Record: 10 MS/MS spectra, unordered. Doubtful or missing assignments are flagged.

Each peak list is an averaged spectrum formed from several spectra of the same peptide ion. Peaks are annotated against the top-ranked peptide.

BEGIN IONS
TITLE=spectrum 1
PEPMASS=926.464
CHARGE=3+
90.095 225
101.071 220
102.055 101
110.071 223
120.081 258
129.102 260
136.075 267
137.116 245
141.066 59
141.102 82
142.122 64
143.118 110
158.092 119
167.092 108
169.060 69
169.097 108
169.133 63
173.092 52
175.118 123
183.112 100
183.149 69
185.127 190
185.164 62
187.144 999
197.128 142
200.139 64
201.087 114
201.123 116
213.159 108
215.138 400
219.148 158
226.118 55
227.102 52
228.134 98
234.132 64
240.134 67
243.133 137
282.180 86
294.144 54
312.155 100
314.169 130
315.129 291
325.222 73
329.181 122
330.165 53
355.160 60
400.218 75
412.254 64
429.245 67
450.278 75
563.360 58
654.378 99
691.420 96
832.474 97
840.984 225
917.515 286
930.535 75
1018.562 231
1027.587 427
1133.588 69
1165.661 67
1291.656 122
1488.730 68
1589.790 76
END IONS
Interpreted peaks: 101.07: Q immonium; 102.06: E immonium; 120.08: F immonium; 187.14: a2; 197.13: b2-H2O; 215.14: b2; 312.16: b3-NH3; 314.17: internal-AEI; 315.13: internal-NAE; 329.18: b3; 355.16: internal-PEQ; 400.22: b4
Proposed peptide: TLNAEIVFVM(cam)SQGTDTPEQLK(cam)ER(cam)
Match confidence: 0.20
Other possibilities: NAVENHFDTSYELESLLEQRVKR (confidence 0.10); something else (confidence 0.70)

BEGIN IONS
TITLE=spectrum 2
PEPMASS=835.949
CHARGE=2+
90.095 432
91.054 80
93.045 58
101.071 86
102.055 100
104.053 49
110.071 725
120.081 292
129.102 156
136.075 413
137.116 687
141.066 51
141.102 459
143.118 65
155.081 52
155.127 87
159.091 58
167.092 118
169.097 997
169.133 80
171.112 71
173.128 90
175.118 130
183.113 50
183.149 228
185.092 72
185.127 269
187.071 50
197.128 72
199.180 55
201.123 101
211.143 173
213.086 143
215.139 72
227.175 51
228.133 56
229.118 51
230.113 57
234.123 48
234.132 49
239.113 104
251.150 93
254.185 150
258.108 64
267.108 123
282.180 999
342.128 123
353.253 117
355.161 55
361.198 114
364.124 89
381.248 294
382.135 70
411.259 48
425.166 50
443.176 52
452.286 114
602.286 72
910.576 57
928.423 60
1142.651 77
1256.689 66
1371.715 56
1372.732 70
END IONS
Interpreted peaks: 104.05: M immonium; 136.08: Y immonium; 185.13: y1; 910.58: y8; 1256.69: y12; 1371.72: y13; 1372.73: y13 13C
Proposed peptide: YK(+8)DSGSDMVLVGLLR(+10)
Match confidence: 0.90
PTMs: a heavy SILAC label on K2 and a heavy SILAC label on R15 | Share of listed intensity explained: 10% | Backbone bonds with an ion: 4 of 14 | Taxon: Escherichia coli

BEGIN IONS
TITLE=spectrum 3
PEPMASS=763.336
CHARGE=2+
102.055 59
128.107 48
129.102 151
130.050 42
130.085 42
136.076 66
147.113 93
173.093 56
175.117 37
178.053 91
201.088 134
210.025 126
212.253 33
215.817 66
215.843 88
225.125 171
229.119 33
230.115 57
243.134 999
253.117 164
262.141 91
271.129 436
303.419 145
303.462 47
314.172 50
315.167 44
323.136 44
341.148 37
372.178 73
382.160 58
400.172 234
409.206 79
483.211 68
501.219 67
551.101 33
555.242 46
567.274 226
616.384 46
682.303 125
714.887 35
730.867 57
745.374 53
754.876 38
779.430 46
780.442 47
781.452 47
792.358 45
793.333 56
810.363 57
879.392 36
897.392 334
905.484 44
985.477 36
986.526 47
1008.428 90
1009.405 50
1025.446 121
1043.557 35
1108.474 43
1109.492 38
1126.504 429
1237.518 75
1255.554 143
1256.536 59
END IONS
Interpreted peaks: 102.06: E immonium; 129.10: y1-H2O; 130.05: a1; 130.09: y1-NH3; 147.11: y1; 230.12: internal-TQ; 243.13: a2; 253.12: b2-H2O; 262.14: y2; 271.13: b2; 372.18: a3; 382.16: b3-H2O; 400.17: b3; 409.21: y3; 483.21: b4-H2O; 501.22: b4; 555.24: y10-NH3^2; 567.27: y5; 682.30: y6; 792.36: y7-H2O; 793.33: y7-NH3; 810.36: y7; 879.39: y8-H2O; 897.39: y8; 1008.43: y9-NH3; 1025.45: y9; 1108.47: y10-H2O; 1109.49: y10-NH3; 1126.50: y10; 1237.52: y11-H2O; 1255.55: y11; 1256.54: y11 13C
Proposed peptide: (ac)-DLETQSQDGTFDK
Match confidence: 0.99
PTMs: acetylation on the N-terminus | Share of listed intensity explained: 71% | Backbone bonds with an ion: 10 of 12 | Taxon: Escherichia coli

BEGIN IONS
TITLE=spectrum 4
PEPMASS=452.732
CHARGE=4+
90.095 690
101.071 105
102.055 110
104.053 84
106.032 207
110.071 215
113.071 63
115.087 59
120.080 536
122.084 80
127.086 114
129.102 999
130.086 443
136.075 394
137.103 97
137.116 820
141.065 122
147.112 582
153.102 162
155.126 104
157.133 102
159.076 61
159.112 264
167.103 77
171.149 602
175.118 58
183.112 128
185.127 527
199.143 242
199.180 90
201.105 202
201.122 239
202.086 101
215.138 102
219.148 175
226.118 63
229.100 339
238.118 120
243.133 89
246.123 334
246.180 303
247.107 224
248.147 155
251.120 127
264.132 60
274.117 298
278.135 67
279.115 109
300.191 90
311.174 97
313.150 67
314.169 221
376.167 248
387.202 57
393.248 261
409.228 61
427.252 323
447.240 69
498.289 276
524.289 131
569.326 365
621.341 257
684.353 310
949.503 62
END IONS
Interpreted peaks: 104.05: M immonium; 120.08: F immonium; 129.10: y1-H2O; 130.09: y1-NH3; 147.11: y1; 171.15: a2; 199.14: b2; 246.18: y2; 311.17: y5^2; 313.15: internal-NTP; 376.17: internal-PMF; 387.20: b3; 393.25: y3; 524.29: y4; 621.34: y5
Proposed peptide: VVM(cam)TGPSKDNTPMFVK
Match confidence: 0.55
Other possibilities: VVMTGPSK(cam)DNTPMFVK (confidence 0.25); VVMTGPSKD(cam)NTPMFVK (confidence 0.05); something else (confidence 0.15)
Taxon: Escherichia coli

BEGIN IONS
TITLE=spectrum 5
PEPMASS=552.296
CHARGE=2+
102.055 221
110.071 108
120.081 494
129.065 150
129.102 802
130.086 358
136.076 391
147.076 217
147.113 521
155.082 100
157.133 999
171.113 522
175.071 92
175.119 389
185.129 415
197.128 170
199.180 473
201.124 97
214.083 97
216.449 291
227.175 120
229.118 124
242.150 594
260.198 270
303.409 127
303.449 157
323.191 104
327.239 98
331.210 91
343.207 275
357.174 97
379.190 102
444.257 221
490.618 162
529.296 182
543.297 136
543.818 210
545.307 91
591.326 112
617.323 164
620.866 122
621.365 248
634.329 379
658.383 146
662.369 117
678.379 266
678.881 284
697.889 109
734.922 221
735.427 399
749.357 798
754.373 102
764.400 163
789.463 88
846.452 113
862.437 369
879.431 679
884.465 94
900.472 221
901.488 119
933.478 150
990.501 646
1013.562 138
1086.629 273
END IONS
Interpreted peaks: 171.11: b2; 175.12: y1; 242.15: b3; 343.21: y3; 357.17: internal-GALD; 444.26: y4; 543.30: prec-H2O^2; 634.33: y5; 749.36: y6; 862.44: y7; 933.48: y8; 990.50: y9
Proposed peptide: IGALDW(kyn)TPAR
Match confidence: 0.99
PTMs: oxidation to kynurenine on W6 | Share of listed intensity explained: 28% | Backbone bonds with an ion: 8 of 9 | Taxon: Escherichia coli

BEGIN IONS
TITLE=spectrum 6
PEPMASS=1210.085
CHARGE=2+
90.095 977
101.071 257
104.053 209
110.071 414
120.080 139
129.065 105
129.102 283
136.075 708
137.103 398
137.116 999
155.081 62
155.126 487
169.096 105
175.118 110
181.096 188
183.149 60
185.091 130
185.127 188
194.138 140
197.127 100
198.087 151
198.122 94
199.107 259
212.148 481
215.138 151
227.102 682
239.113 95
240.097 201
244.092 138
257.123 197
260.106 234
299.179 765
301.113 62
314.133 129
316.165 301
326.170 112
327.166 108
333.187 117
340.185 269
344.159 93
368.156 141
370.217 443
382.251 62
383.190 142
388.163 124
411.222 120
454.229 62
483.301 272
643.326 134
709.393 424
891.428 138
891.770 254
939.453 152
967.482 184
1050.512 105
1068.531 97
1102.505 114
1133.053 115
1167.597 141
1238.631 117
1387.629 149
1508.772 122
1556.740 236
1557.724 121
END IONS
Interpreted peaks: 101.07: Q immonium; 104.05: M immonium; 129.10: y1-H2O; 136.08: Y immonium; 344.16: b3-H2O; 643.33: y6-H2O; 1556.74: b14-H2O; 1557.72: b14-NH3
Proposed peptide: YPTQSPM(cam)PLT(cam)VACASPE(cam)LASGK
Match confidence: 0.55
Other possibilities: something else (confidence 0.45)

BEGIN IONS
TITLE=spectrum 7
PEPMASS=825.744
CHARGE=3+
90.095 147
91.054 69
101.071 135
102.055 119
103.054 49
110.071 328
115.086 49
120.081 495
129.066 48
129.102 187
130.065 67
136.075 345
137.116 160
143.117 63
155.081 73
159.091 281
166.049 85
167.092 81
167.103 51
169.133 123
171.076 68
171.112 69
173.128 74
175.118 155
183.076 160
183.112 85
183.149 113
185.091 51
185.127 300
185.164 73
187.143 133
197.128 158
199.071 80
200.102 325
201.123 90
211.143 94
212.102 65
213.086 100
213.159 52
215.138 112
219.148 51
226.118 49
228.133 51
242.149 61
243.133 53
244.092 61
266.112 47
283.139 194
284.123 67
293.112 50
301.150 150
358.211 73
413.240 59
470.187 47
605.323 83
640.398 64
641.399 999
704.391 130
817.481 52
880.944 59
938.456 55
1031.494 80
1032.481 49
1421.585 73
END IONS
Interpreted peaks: 101.07: Q immonium; 102.06: E immonium; 110.07: H immonium; 120.08: F immonium; 159.09: W immonium; 173.13: internal-LS-CO; 183.08: b2-NH3; 183.11: internal-LS-H2O; 183.15: internal-PI-CO; 185.09: internal-DP-CO; 185.13: y1; 187.14: internal-TL-CO; 197.13: internal-TL-H2O; 200.10: b2; 201.12: internal-LS; 211.14: internal-PI; 213.09: internal-DP; 215.14: internal-TL; 243.13: internal-EL; 244.09: internal-NE; 283.14: b3-H2O; 284.12: b3-NH3; 301.15: b3; 358.21: internal-PIF; 641.40: y5; 880.94: y14^2; 938.46: y15^2; 1031.49: y16^2
Proposed peptide: AQTLWDELSR(+10)HNEEDPIFVR(+10)
Match confidence: 0.90
PTMs: a heavy SILAC label on R10 and a heavy SILAC label on R20 | Share of listed intensity explained: 62% | Backbone bonds with an ion: 7 of 19 | Taxon: Escherichia coli

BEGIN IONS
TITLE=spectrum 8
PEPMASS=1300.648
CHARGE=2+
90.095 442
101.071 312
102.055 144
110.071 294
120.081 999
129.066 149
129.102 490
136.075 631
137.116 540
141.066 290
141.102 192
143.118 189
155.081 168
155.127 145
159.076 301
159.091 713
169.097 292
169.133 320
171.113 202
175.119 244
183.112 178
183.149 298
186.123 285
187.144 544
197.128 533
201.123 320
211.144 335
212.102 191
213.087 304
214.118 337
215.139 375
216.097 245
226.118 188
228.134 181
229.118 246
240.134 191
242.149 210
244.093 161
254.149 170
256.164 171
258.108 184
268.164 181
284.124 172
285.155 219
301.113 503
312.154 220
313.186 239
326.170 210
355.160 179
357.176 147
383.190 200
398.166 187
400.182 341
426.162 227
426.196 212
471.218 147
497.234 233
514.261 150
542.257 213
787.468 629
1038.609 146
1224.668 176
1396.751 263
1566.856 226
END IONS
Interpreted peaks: 102.06: E immonium; 120.08: F immonium; 159.08: y1-NH3; 258.11: b3; 426.16: b5-NH3; 514.26: a6; 542.26: b6
Proposed peptide: AAN(deam)ANVVFFDGITAGEK(deam)DFSALIAR(cit)
Match confidence: 0.50
Other possibilities: QDIIRTDDPVEAIEQMEIELSR (confidence 0.15); AANAN(deam)VVFFDGITAGEK(deam)DFSALIAR(cit) (confidence 0.05); something else (confidence 0.30)

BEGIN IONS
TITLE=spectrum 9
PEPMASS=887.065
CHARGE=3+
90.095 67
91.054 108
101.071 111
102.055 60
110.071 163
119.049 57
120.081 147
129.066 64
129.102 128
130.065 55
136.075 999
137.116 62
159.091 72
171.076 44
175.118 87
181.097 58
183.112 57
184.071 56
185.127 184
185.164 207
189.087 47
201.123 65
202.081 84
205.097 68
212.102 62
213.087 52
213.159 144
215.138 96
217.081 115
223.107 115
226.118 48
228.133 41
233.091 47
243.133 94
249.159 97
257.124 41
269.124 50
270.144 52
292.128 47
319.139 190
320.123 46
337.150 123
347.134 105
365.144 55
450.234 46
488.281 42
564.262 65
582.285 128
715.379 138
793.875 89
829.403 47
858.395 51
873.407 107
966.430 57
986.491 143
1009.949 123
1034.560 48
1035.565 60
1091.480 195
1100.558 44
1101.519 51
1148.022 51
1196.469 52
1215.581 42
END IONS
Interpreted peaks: 102.06: E immonium; 120.08: F immonium; 136.08: Y immonium; 184.07: b3-H2O; 185.13: y1; 189.09: internal-SE-CO; 202.08: b3; 205.10: internal-GF; 212.10: internal-PN; 217.08: internal-SE; 269.12: internal-PNG; 292.13: internal-GSF; 337.15: a4; 347.13: b4-H2O; 365.14: b4; 582.29: y5; 793.88: y14^2; 858.40: y15^2; 873.41: y8; 966.43: y17^2; 986.49: y9; 1009.95: y18^2; 1091.48: y19^2; 1101.52: y10; 1148.02: y20^2
Proposed peptide: GGSYIYSSEEGFR(+10)DDIGSFPNGER(+10)
Match confidence: 0.99
PTMs: a heavy SILAC label on R13 and a heavy SILAC label on R24 | Share of listed intensity explained: 51% | Backbone bonds with an ion: 12 of 23 | Taxon: Escherichia coli

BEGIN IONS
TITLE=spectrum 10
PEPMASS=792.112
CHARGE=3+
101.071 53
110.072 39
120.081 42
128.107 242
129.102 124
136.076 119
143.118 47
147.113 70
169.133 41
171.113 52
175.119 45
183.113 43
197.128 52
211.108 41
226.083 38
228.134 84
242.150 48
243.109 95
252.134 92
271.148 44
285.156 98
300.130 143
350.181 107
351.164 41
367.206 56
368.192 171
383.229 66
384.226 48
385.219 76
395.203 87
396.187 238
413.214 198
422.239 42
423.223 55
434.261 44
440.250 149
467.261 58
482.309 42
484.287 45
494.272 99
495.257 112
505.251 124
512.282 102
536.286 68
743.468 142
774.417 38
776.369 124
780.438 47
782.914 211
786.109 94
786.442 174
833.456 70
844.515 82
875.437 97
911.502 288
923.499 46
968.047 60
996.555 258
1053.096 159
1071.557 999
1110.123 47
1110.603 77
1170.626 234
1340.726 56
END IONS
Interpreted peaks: 128.11: a1; 129.10: y1-H2O; 136.08: Y immonium; 147.11: y1; 228.13: internal-GIG; 242.15: a2; 252.13: b2-H2O; 285.16: internal-NLG; 383.23: b3; 384.23: internal-GKTP; 422.24: b4-H2O; 423.22: b4-NH3; 434.26: y4; 440.25: b4; 743.47: y7; 786.11: prec-H2O^3; 786.44: prec-NH3^3; 833.46: y15^2; 844.52: y8; 911.50: y17^2; 968.05: y18^2; 996.56: y19^2; 1053.10: y20^2; 1110.12: y21^2
Proposed peptide: (ac)-INLGIGVYKDETGKTPVLTSVK
Match confidence: 0.90
PTMs: acetylation on the N-terminus | Share of listed intensity explained: 38% | Backbone bonds with an ion: 10 of 21 | Taxon: Escherichia coli

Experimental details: The sample derives from Escherichia coli. Fragmentation | HCD.